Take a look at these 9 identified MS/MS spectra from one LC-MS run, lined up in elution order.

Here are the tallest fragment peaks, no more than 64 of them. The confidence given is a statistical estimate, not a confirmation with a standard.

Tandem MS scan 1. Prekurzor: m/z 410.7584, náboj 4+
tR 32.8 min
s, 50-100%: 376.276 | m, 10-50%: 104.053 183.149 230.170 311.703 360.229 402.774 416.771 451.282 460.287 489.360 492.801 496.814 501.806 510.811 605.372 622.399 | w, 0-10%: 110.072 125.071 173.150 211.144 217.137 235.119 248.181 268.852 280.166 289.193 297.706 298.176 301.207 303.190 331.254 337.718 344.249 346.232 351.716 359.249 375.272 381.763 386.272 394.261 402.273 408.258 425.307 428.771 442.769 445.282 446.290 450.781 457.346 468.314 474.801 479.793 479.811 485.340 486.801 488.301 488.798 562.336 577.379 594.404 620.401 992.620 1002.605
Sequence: [+229.1629]-RVHPISTMIK[+229.1629]
Posterior probability: 99%
Matched peaks: 376.28 [y1] | 489.36 [y2] | 620.40 [y3] | 386.27 [b1] | 485.34 [b2] | 622.40 [b3] | 311.70 [b3 2+] | 360.23 [b4 2+] | 416.77 [b5 2+] | 460.29 [b6 2+] | 510.81 [b7 2+] | 359.25 [y1-NH3] | 468.31 [b2-NH3] | 605.37 [b3-NH3] | 303.19 [b3-NH3 2+] | 351.72 [b4-NH3 2+] | 408.26 [b5-NH3 2+] | 451.28 [b6-H2O 2+] | 1002.61 [b7-H2O] | 501.81 [b7-H2O 2+] | 457.35 [a2] | 594.40 [a3] | 183.15 [int PI-CO] | 211.14 [int PI] | 235.12 [int HP] | 280.17 [int PIS-H2O] | 298.18 [int PIS] | 104.05 [immonium M] | 110.07 [immonium H] | 230.17 [cleaved tag]

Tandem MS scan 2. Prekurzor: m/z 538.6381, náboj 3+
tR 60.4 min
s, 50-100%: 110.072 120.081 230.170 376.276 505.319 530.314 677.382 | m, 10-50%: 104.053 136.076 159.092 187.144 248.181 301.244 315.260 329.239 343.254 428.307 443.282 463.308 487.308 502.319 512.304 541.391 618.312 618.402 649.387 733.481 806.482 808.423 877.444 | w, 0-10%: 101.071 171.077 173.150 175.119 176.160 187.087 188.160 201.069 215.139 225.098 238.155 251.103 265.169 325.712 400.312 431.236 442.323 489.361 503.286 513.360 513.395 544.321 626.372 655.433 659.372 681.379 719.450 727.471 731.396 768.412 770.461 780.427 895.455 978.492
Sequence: [+229.1629]-VNSFMSTLEK[+229.1629]
Posterior probability: 99%
Matched peaks: 376.28 [y1] | 505.32 [y2] | 618.40 [y3] | 719.45 [y4] | 806.48 [y5] | 329.24 [b1] | 443.28 [b2] | 530.31 [b3] | 677.38 [b4] | 808.42 [b5] | 895.46 [b6] | 487.31 [y2-H2O] | 512.30 [b3-H2O] | 659.37 [b4-H2O] | 877.44 [b6-H2O] | 978.49 [b7-H2O] | 301.24 [a1] | 502.32 [a3] | 649.39 [a4] | 780.43 [a5] | 187.14 [int TL-CO] | 215.14 [int TL] | 104.05 [immonium M] | 120.08 [immonium F] | 230.17 [cleaved tag]

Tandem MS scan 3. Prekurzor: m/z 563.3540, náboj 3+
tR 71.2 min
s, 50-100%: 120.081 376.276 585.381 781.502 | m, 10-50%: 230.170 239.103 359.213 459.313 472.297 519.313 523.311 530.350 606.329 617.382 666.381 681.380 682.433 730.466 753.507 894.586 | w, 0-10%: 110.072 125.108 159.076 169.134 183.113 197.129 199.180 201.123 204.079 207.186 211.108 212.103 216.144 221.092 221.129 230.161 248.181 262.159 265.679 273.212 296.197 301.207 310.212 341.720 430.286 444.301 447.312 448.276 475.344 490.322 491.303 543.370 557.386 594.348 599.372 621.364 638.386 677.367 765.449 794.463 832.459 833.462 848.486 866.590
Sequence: [+229.1629]-ELLPVLISAM[+15.9949]K[+229.1629]
Posterior probability: 99%
Matched peaks: 376.28 [y1] | 523.31 [y2] | 262.16 [y2 2+] | 594.35 [y3] | 681.38 [y4] | 794.46 [y5] | 359.21 [b1] | 472.30 [b2] | 585.38 [b3] | 682.43 [b4] | 781.50 [b5] | 894.59 [b6] | 459.31 [y2-CH4SO] | 230.16 [y2-CH4SO 2+] | 530.35 [y3-CH4SO] | 617.38 [y4-CH4SO] | 730.47 [y5-CH4SO] | 444.30 [a2] | 557.39 [a3] | 753.51 [a5] | 866.59 [a6] | 159.08 [int SA] | 169.13 [int PV-CO] | 183.11 [int IS-H2O] | 197.13 [int PV] | 201.12 [int IS] | 310.21 [int LPV] | 230.17 [cleaved tag]

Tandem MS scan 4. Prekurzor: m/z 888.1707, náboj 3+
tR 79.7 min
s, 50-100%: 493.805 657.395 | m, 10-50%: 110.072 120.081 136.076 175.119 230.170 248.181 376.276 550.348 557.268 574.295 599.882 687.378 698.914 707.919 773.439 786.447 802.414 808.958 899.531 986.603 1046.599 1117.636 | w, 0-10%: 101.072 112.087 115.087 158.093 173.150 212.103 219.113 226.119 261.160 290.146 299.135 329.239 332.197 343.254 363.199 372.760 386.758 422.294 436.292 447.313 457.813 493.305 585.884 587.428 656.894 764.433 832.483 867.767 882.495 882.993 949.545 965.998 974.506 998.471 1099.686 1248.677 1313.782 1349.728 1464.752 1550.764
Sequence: [+229.1629]-K[+229.1629]GQVDLVDTMAFLVIPNSTR
Posterior probability: 99%
Matched peaks: 175.12 [y1] | 363.20 [y3] | 574.30 [y5] | 687.38 [y6] | 786.45 [y7] | 899.53 [y8] | 1046.60 [y9] | 1117.64 [y10] | 1248.68 [y11] | 1349.73 [y12] | 1464.75 [y13] | 587.43 [b1] | 386.76 [b3 2+] | 436.29 [b4 2+] | 986.60 [b5] | 493.81 [b5 2+] | 1099.69 [b6] | 550.35 [b6 2+] | 599.88 [b7 2+] | 1313.78 [b8] | 657.40 [b8 2+] | 707.92 [b9 2+] | 773.44 [b10 2+] | 808.96 [b11 2+] | 882.50 [b12 2+] | 158.09 [y1-NH3] | 557.27 [y5-NH3] | 698.91 [b9-H2O 2+] | 764.43 [b10-H2O 2+] | 212.10 [int PN] | 219.11 [int AF] | 261.16 [int FL] | 299.14 [int PNS] | 332.20 [int AFL] | 101.07 [immonium Q] | 112.09 [immonium R-NH3] | 120.08 [immonium F] | 230.17 [cleaved tag] | 882.99 [b12 2+ isotope]

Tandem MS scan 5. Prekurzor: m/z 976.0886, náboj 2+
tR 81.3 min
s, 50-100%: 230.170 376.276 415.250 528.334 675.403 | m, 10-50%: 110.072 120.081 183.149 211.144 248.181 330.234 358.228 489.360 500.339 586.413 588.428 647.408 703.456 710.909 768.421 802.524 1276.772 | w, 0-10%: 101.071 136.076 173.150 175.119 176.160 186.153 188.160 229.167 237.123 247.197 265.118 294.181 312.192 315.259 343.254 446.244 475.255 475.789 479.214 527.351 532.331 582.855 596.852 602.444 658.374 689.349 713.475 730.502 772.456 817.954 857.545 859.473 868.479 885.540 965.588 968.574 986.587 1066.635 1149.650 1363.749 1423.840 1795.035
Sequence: [+229.1629]-QGIFPITYVDVLK[+229.1629]
Posterior probability: 99%
Matched peaks: 376.28 [y1] | 489.36 [y2] | 588.43 [y3] | 703.46 [y4] | 802.52 [y5] | 965.59 [y6] | 1066.64 [y7] | 1276.77 [y9] | 1423.84 [y10] | 358.23 [b1] | 415.25 [b2] | 528.33 [b3] | 675.40 [b4] | 772.46 [b5] | 885.54 [b6] | 986.59 [b7] | 1149.65 [b8] | 1363.75 [b10] | 658.37 [b4-NH3] | 968.57 [b7-H2O] | 330.23 [a1] | 500.34 [a3] | 647.41 [a4] | 857.55 [a6] | 183.15 [int PI-CO] | 211.14 [int PI] | 237.12 [int TY-CO] | 265.12 [int TY] | 294.18 [int PIT-H2O] | 312.19 [int PIT] | 475.26 [int PITY] | 479.21 [int TYVD] | 689.35 [int PITYVD] | 101.07 [immonium Q] | 120.08 [immonium F] | 136.08 [immonium Y] | 230.17 [cleaved tag]

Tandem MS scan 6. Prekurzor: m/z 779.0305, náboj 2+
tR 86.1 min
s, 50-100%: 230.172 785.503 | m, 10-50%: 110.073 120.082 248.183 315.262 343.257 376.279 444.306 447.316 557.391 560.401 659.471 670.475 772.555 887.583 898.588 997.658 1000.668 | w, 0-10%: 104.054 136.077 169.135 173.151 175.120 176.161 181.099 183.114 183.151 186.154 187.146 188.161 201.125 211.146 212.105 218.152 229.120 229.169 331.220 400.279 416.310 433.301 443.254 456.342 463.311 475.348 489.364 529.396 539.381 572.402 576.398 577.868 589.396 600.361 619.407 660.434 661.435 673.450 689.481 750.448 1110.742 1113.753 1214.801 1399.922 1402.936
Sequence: [+229.1629]-ITLLDIVIAK[+229.1629]
Posterior probability: 90%
Matched peaks: 376.28 [y1] | 447.32 [y2] | 560.40 [y3] | 659.47 [y4] | 772.56 [y5] | 887.58 [y6] | 1000.67 [y7] | 1113.75 [y8] | 1214.80 [y9] | 343.26 [b1] | 444.31 [b2] | 557.39 [b3] | 670.48 [b4] | 785.50 [b5] | 898.59 [b6] | 997.66 [b7] | 1110.74 [b8] | 539.38 [b3-H2O] | 315.26 [a1] | 416.31 [a2] | 529.40 [a3] | 201.13 [int LD-CO] | 229.12 [int LD] | 443.25 [int TLLD] | 230.17 [cleaved tag]

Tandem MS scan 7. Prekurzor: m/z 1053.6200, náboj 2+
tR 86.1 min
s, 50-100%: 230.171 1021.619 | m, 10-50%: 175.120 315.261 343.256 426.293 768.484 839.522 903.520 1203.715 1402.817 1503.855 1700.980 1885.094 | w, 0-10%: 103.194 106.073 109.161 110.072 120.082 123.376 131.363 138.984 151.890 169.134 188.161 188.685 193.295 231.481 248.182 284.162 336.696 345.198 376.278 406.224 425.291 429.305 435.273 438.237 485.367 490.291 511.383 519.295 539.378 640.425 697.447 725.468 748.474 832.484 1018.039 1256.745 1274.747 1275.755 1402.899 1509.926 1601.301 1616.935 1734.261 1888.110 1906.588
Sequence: [+229.1629]-LM[+15.9949]ITGAAPVSATVLTFLR
Posterior probability: 90%
Matched peaks: 175.12 [y1] | 435.27 [y3] | 748.47 [y6] | 1203.72 [y11] | 1274.75 [y12] | 1402.82 [y14] | 1503.86 [y15] | 1616.94 [y16] | 343.26 [b1] | 490.29 [b2] | 832.48 [b6] | 903.52 [b7] | 519.30 [y4-NH3] | 1256.75 [y12-H2O] | 426.29 [b2-CH4SO] | 539.38 [b3-CH4SO] | 640.43 [b4-CH4SO] | 697.45 [b5-CH4SO] | 768.48 [b6-CH4SO] | 839.52 [b7-CH4SO] | 315.26 [a1] | 1021.62 [precursor-CH4SO 2+] | 284.16 [int PVS] | 120.08 [immonium F] | 230.17 [cleaved tag] | 1275.76 [y12 isotope]

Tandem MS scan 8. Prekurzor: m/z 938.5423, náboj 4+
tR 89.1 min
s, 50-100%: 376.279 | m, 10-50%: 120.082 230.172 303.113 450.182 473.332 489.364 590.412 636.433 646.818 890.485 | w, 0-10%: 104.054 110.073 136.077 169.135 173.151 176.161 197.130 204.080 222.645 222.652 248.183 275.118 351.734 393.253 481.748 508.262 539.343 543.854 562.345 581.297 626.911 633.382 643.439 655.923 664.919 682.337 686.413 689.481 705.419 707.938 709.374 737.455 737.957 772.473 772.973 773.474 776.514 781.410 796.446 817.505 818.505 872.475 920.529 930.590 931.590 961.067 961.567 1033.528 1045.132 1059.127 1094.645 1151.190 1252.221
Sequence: [+229.1629]-TFINIIVLDRPGPPTGPVAISDITEESVTLK[+229.1629]
Posterior probability: 90%
Matched peaks: 376.28 [y1] | 489.36 [y2] | 590.41 [y3] | 689.48 [y4] | 776.51 [y5] | 705.42 [b4] | 818.51 [b5] | 931.59 [b6] | 707.94 [b10 2+] | 961.07 [b16 2+] | 1059.13 [b18 2+] | 1094.65 [b19 2+] | 1151.19 [b20 2+] | 1252.22 [b22 2+] | 120.08 [immonium F] | 230.17 [cleaved tag] | 961.57 [b16 2+ isotope]
Likely co-fragmented peptide: [+229.1629]-VAM[+15.9949]QDATAQMAMLQFISSGLPK[+229.1629] [z=3] - 473.33 [y2] | 643.44 [y4] | 817.51 [y6] | 930.59 [y7] | 1033.53 [b8]

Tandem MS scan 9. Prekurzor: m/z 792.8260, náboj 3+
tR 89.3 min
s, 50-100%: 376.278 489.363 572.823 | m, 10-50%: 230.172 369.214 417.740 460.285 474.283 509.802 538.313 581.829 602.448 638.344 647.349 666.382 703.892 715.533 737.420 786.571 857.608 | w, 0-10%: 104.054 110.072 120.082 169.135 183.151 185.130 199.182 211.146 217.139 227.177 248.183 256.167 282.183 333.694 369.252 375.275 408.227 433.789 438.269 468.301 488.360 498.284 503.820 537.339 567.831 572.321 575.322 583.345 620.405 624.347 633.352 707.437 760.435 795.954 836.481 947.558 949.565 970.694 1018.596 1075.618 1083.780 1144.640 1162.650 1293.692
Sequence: [+229.1629]-AHVEAPIAGSMILAAILLK[+229.1629]
Posterior probability: 90%
Matched peaks: 376.28 [y1] | 489.36 [y2] | 602.45 [y3] | 715.53 [y4] | 786.57 [y5] | 857.61 [y6] | 970.69 [y7] | 1083.78 [y8] | 438.27 [b2] | 537.34 [b3] | 666.38 [b4] | 333.69 [b4 2+] | 737.42 [b5] | 369.21 [b5 2+] | 417.74 [b6 2+] | 947.56 [b7] | 474.28 [b7 2+] | 1018.60 [b8] | 509.80 [b8 2+] | 1075.62 [b9] | 538.31 [b9 2+] | 1162.65 [b10] | 581.83 [b10 2+] | 1293.69 [b11] | 647.35 [b11 2+] | 703.89 [b12 2+] | 760.44 [b13 2+] | 795.95 [b14 2+] | 1144.64 [b10-H2O] | 572.82 [b10-H2O 2+] | 638.34 [b11-H2O 2+] | 183.15 [int PI-CO] | 185.13 [int IA] | 199.18 [int IL-CO] | 211.15 [int PI] | 227.18 [int IL] | 256.17 [int LAA] | 282.18 [int API] | 369.25 [int ILAA] | 104.05 [immonium M] | 110.07 [immonium H] | 230.17 [cleaved tag]

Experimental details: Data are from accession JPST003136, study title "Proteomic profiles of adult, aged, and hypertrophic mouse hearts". Organism: Mus musculus. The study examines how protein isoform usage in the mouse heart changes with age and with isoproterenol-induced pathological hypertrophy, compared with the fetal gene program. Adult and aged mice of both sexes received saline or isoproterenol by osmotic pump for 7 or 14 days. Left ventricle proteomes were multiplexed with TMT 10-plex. Sample details: strain: C57BL/6J; material: heart left ventricle. Proteolysis: trypsin. The spectra come from Q Exactive, and fragmentation was by HCD.